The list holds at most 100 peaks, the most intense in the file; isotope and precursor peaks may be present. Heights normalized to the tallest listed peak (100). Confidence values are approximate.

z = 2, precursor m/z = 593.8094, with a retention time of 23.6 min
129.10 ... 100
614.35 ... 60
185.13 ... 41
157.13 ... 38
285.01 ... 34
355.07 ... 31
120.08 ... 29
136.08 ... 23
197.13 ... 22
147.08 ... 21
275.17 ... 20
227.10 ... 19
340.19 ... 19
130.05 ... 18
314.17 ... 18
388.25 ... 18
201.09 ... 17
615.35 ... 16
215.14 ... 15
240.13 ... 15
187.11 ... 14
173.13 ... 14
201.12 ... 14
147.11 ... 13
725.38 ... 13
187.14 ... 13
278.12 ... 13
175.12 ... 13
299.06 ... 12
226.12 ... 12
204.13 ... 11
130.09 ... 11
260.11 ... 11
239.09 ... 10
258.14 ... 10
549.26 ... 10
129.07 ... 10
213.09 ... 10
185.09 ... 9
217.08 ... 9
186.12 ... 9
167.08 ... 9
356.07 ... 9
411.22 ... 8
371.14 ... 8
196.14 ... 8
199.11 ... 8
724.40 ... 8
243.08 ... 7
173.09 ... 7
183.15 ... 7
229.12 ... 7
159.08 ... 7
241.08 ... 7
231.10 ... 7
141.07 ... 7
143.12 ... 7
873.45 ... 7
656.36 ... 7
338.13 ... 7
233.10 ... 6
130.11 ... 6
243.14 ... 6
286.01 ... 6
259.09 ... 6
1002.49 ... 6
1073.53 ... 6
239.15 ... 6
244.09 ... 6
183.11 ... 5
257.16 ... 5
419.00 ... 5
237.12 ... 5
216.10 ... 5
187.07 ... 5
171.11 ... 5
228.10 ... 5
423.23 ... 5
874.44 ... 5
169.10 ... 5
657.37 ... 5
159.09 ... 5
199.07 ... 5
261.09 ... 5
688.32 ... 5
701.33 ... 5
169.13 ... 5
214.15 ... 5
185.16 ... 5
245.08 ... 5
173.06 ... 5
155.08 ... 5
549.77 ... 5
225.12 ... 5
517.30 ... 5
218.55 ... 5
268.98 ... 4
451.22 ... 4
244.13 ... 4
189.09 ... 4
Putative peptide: IAEMQPELAGK [0.99]
Mods: none
Calculated mass: 1185.6064 Da
Mass error: -1.8 ppm
Share of listed intensity explained: 40%
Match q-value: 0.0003
From protein: Polyadenylate-binding protein (AA0117_g5906, A0A177DPJ8)
Residues: 684-694
Labelled peaks: 129.10 (y1-H2O), 614.35 (y6), 185.13 (b2), 157.13 (a2), 275.17 (y3), 340.19 (int PEL), 314.17 (b3), 388.25 (y4), 615.35 (y6 iso1), 187.11 (y2-NH3), 147.11 (y1), 725.38 (y7-NH3), 204.13 (y2), 130.09 (y1-NH3), 258.14 (y3-NH3), 186.12 (y2-H2O), 411.22 (int PELA), 724.40 (y7-H2O), 873.45 (y8), 130.11 (y1-H2O iso1), 1002.49 (y9), 1073.53 (y10), 257.16 (y3-H2O), 517.30 (y5)

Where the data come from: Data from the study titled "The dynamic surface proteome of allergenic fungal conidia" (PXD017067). The study profiles surface-exposed and secreted proteins of allergenic fungal conidia by trypsin shaving, comparing the Aspergillus fumigatus surface proteome across growth temperatures and germination stages, and extends the comparison to Alternaria alternata, Penicillium rubens and Cladosporium herbarum. Live conidia washed in ammonium bicarbonate, shaved with trypsin for 5 min, filtered and dried; secreted proteins purified by C4 SPE and digested. Nano-RSLC C18 reversed-phase, Q Exactive Plus/HF, positive mode, Top10 DDA with HCD. Conditions of this sample: organism: Alternaria alternata; material: resting conidia. The peptides result from digestion with trypsin.